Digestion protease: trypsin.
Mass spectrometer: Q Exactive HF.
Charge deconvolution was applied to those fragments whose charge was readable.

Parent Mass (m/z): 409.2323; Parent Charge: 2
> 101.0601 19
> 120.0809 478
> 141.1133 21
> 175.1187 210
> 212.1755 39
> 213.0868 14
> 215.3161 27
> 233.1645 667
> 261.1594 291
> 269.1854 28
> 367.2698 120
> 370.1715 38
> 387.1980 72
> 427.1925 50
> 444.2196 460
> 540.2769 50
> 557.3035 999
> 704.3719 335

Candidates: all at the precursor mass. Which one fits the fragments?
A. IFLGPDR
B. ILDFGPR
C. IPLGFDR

Option A, IFLGPDR.

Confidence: 99%
Explained peaks:
557.30,y(5)
233.16,a(2)
120.08,imm. F
444.22,y(4)
704.37,y(6)
261.16,b(2)
175.12,y(1)
387.20,y(3)
427.19,y(4)-NH3
540.28,y(5)-NH3
370.17,y(3)-NH3
213.09,int PD